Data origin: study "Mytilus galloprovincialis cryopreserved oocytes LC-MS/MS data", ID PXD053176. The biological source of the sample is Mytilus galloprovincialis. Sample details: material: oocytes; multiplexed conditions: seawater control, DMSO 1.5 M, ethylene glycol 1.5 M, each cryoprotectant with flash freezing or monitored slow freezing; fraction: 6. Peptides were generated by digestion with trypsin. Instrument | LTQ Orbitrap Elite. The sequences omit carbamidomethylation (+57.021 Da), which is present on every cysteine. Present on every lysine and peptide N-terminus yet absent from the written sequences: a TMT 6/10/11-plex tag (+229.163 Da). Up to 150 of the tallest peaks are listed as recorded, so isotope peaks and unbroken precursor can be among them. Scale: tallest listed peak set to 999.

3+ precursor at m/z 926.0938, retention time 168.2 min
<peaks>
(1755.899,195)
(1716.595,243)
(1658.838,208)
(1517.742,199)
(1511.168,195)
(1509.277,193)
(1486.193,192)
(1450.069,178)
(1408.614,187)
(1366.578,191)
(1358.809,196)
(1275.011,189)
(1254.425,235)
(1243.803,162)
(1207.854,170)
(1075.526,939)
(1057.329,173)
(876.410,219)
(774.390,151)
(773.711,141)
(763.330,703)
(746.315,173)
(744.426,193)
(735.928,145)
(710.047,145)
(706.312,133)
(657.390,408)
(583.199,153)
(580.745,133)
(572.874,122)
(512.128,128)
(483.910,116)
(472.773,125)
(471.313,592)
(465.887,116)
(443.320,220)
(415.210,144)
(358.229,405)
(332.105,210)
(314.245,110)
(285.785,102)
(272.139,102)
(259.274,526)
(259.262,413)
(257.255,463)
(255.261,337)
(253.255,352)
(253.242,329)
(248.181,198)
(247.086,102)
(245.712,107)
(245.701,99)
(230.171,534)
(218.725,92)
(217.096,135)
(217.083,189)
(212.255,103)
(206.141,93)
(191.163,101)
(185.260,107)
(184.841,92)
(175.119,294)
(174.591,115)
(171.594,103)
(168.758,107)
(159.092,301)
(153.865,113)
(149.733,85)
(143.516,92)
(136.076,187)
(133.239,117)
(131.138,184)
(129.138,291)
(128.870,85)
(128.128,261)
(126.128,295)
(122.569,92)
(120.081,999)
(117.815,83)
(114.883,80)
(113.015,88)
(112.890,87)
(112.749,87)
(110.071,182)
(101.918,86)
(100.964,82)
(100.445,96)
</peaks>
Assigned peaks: 175.119 (y1); 706.312 (y6); 763.330 (y7); 876.410 (y8); 1366.578 (y12); 358.229 (b1); 471.313 (b2); 657.390 (b3); 744.426 (b4); 1075.526 (b7); 415.210 (y3-17); 746.315 (y7-17); 443.320 (a2); 332.105 (int. GGGC); 120.081 (imm F); 159.092 (imm W); 230.171 (cleaved tag); 126.128 (reporter ion); 128.128 (reporter ion); 129.138 (reporter ion); 131.138 (reporter ion)
Peptide: QLWSSEDFSTFNDNIGGGCWAR
Probability: 0.90
Elemental formula: C119[13C]4H175N32[15N]O39S
Calculated monoisotopic mass: 2775.2550 Da
Precursor error: +1.6 ppm
Explained intensity: 42%
Measured neutral mass: 2775.260 Da
Stretches of unproven order: S5-D7, F8-T10, F11-N14, G17-A21